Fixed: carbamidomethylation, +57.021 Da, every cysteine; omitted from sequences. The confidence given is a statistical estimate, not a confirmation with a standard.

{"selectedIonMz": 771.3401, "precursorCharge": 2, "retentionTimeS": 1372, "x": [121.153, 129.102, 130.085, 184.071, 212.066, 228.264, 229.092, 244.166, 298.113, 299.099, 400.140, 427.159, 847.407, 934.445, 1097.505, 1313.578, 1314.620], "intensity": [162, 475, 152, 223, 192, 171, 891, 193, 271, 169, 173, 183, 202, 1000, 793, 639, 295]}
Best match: NNSEYSENESQLK [90%]
PTMs: none | Molecular formula: C62H96N18O28 | Calculated monoisotopic mass: 1540.6641 Da | Matched intensity: 80% | Bonds covered: 4 of 12 | From protein: Enkurin domain-containing protein (A0A7M7H0S8) | Protein positions: 184-196 | Protein's organism: Nasonia vitripennis
Fragment annotation: 129.102 is y1-H2O+ | 130.085 is y1-NH3+ | 212.066 is b2-NH3+ | 229.092 is b2+ | 298.113 is b3-H2O+ | 299.099 is b3-NH3+ | 427.159 is b4-H2O+ | 847.407 is y7+ | 934.445 is y8+ | 1097.505 is y9+ | 1313.578 is y11+

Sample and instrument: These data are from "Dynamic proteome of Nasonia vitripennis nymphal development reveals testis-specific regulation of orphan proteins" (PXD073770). The analysed material came from Nasonia vitripennis. Proteolysis was carried out with trypsin. Instrument used: Q Exactive HF.